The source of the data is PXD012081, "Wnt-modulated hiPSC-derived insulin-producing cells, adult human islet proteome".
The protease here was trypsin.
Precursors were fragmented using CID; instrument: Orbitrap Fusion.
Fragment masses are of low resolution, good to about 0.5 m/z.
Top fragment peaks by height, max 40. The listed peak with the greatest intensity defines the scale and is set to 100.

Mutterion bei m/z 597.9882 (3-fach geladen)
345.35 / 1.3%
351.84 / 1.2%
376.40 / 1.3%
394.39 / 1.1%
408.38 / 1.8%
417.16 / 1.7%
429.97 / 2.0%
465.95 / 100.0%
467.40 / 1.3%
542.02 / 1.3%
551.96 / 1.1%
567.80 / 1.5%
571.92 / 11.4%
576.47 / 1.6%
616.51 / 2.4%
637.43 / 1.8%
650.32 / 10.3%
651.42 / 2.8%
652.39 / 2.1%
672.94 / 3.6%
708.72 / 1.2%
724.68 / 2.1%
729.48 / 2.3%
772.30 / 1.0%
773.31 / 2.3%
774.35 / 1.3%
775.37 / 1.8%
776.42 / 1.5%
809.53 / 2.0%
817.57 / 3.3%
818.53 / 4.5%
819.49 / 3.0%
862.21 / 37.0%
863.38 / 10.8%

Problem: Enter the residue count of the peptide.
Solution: 11 amino acid residues.

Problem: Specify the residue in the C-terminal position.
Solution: Arginine, i.e. R.

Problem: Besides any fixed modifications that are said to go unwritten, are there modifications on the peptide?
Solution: Yes. The peptide carries the following: a TMT 6/10/11-plex tag on the N-terminus, a TMT 6/10/11-plex tag on K2 and carbamidomethylation on C10.

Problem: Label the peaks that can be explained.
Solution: 650.32 y_5; 862.21 y_7 +PD; 724.68 y_10 2+ +K[TMT6plex]LD; 465.95 b_4 2+; 571.92 b_6 2+ +PD; 672.94 b_8 2+ +MA; 729.48 b_9 2+ +L; 809.53 b_10 2+ +C[Carbamidomethyl]; 651.42 y_5 M+1; 863.38 y_7 M+1

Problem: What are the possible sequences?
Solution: [TMT6plex]-DK[TMT6plex]LDPDMALC[Carbamidomethyl]R
Match confidence: 99%

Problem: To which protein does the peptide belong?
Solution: Procollagen-lysine,2-oxoglutarate 5-dioxygenase 2 (PLOD2, O00469), residues 485 to 495.

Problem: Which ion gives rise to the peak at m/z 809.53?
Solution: For m/z 809.53, the assignment is b_10 2+: the first 10 residues (DKLDPDMALC), charge 2+.

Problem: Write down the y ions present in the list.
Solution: y5, y7 and y10.

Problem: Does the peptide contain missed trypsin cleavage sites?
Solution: Total missed: 1 (after K2).